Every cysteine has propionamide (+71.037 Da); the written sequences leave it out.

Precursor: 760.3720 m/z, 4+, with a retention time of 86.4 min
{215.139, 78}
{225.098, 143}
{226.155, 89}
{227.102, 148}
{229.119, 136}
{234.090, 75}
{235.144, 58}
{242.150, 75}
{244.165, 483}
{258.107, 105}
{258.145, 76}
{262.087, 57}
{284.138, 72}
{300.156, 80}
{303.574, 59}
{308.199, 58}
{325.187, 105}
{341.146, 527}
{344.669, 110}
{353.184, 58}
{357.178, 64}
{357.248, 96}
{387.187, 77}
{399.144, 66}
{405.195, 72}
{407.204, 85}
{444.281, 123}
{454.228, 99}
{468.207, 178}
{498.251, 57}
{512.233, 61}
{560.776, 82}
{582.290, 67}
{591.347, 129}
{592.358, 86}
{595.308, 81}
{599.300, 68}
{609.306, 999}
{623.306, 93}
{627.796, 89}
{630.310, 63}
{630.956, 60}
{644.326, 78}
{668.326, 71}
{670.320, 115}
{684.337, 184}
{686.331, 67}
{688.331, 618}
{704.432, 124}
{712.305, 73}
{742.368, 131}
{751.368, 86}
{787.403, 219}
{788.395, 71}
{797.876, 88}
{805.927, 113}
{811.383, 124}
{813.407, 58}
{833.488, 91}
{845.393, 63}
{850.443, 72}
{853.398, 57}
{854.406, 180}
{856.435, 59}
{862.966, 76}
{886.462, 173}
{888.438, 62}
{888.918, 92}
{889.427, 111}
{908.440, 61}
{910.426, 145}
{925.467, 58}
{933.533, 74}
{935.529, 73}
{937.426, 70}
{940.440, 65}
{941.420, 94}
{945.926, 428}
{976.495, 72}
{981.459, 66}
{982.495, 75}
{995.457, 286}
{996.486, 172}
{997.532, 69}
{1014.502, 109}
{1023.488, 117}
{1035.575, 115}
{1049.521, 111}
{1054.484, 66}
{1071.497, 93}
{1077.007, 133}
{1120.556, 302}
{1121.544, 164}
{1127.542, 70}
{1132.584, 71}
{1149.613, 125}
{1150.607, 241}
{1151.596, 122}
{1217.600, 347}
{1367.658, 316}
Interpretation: SCEINIHGQILHCDANVYVVPWEEK
How sure: 0.90
PTMs: only the fixed ones | Formula: C134H204N36O41S2 | Calculated mass: 3037.4426 Da | Precursor error: +5.4 ppm | Cleavages seen: 9 of 24 | Order not fixed by the main ion series: S1-C2, E3-D14, P21-W22, E23-K25
Identified fragments: 405.195 -> y3+ +EEK, 688.331 -> y5+ +PW, 344.669 -> y5++, 787.403 -> y6+ +V, 886.462 -> y7+ +V, 1049.521 -> y8+ +Y, 262.087 -> b2+ +SC, 853.398 -> b14++, 888.918 -> b15++ +A, 945.926 -> b16++ +N, 630.956 -> b16+++, 995.457 -> b17++ +V, 1077.007 -> b18++ +Y, 751.368 -> b19+++ +V, 258.145 -> y2-H2O+, 387.187 -> y3-H2O+, 670.320 -> y5-H2O+, 623.306 -> y10-NH3++, 937.426 -> b16-NH3++, 234.090 -> a2+, 357.178 -> internal-EIN, 889.427 -> b15++ 13C
Another precursor seems to contribute: EGALDLSSLGAIDTTQLFSLPK/3 at m/z 759.40, with 244.165 -> y2+, 258.107 -> b3+, 357.248 -> y3+, 444.281 -> y4+, 591.347 -> y5+, 599.300 -> b6+, 704.432 -> y6+, 1149.613 -> y10+

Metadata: organism=Bos taurus. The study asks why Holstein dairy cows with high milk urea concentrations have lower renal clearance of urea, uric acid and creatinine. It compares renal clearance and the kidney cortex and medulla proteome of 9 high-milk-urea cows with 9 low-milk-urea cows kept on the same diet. Experimental condition: strain: German Holstein; material: kidney cortex and medulla; medium: total mixed ration, 15% crude protein. The protease here was trypsin. Acquisition instrument: Q Exactive HF.